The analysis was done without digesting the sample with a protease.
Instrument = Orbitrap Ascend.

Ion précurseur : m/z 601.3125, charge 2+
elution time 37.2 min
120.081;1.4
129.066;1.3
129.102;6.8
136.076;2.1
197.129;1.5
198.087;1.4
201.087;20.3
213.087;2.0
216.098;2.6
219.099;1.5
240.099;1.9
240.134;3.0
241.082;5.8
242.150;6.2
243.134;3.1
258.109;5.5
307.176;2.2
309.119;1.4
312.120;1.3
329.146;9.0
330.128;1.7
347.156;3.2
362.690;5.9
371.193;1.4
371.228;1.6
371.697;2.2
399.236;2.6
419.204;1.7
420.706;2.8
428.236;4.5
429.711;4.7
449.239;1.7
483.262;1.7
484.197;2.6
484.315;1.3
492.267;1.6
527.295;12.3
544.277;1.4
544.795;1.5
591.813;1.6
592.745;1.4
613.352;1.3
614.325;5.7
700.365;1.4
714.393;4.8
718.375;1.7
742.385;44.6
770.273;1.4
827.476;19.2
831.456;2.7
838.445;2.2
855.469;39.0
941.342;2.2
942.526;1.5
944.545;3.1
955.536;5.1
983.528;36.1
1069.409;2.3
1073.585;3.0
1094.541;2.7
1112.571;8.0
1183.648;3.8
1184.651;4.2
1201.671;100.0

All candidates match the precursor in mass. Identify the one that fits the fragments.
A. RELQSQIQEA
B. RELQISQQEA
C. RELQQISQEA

Result: A, RELQSQIQEA. Matched b and y ion counts: 12 for A, 9 for B and 9 for C.

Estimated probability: 99%
Explained peaks:
198.087 → QS-H2O internal
201.087 → y2-H2O
216.098 → QS internal
219.099 → y2
240.099 → QE-H2O internal
242.150 → LQ internal
243.134 → EL internal
258.109 → QE internal
329.146 → y3-H2O
330.128 → y3-NH3
347.156 → y3
362.690 → b6-H2O++
371.193 → ELQ internal
371.697 → b6++
399.236 → b3
428.236 → b7++
483.262 → b8-H2O++
492.267 → b8++
527.295 → b4
614.325 → b5
714.393 → a6
742.385 → b6
827.476 → a7
838.445 → b7-NH3
855.469 → b7
955.536 → a8
983.528 → b8
1112.571 → b9